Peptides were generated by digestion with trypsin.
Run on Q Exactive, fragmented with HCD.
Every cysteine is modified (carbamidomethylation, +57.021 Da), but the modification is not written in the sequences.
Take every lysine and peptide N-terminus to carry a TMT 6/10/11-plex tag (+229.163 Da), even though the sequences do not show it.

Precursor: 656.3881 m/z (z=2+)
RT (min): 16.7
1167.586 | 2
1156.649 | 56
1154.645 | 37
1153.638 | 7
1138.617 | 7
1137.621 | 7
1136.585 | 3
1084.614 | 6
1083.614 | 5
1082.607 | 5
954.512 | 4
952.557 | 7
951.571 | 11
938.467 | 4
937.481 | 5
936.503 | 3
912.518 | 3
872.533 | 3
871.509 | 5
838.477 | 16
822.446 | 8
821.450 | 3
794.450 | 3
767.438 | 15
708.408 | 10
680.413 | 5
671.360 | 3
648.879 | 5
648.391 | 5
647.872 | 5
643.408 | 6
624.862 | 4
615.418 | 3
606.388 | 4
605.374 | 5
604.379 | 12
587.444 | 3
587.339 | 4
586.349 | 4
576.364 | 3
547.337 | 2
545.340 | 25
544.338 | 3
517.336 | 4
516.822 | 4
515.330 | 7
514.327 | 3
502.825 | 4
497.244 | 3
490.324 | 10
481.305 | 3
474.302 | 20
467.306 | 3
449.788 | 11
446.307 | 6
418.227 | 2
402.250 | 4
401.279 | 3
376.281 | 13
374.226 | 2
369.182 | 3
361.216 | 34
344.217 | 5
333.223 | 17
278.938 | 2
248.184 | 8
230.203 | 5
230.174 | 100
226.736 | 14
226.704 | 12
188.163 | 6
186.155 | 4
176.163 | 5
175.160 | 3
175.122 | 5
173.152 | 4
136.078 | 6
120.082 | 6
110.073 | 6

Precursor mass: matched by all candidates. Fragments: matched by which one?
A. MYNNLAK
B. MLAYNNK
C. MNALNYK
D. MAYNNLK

B - MLAYNNK. b and y ions with a match: 4 for A, 12 for B, 4 for C and 4 for D.

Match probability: 0.99
Peak identities: 376.281 y1 | 490.324 y2 | 604.379 y3 | 767.438 y4 | 838.477 y5 | 951.571 y6 | 361.216 b1 | 474.302 b2 | 545.340 b3 | 708.408 b4 | 822.446 b5 | 936.503 b6 | 587.339 y3-NH3 | 821.450 y5-NH3 | 333.223 a1 | 446.307 a2 | 680.413 a4 | 794.450 a5 | 647.872 precursor-NH3++ | 136.078 Y immonium | 230.174 whole tag | 605.374 y3 isotope | 606.388 y3 2nd isotope